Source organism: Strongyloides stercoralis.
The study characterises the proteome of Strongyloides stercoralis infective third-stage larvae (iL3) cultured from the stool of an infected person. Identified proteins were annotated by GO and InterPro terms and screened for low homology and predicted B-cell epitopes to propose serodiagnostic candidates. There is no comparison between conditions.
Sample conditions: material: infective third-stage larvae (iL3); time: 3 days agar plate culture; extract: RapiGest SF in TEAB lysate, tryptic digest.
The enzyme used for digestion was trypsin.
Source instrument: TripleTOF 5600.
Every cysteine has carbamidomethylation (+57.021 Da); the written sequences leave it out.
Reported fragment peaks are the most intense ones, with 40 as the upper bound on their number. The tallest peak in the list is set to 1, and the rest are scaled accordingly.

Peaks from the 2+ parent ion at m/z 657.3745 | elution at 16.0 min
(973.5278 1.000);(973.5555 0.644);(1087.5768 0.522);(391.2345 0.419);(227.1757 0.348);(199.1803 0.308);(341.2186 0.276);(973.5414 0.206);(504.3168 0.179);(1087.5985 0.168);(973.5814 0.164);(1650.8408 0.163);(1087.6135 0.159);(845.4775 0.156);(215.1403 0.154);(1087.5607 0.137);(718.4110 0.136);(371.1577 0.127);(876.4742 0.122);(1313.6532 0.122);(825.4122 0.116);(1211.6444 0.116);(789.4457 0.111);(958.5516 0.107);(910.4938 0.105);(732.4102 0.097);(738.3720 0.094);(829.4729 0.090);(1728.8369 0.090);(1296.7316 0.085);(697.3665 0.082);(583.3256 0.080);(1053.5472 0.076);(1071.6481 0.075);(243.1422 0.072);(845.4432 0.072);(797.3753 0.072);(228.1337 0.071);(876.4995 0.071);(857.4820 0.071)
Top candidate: ILNPSADVLPFK (99%)
PTMs: none
Monoisotopic mass: 1312.7391 Da
Explained intensity: 38%
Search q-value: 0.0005
Measured neutral mass: 1312.734 Da
Order taken from the database: D7-V8, P10-K12
Marked peaks: 199.1803 (a2), 227.1757 (b2), 341.2186 (b3), 371.1577 (internal PSAD), 391.2345 (y3), 504.3168 (y4), 718.4110 (y6), 789.4457 (y7), 876.4742 (y8), 973.5414 (y9), 1087.5768 (y10)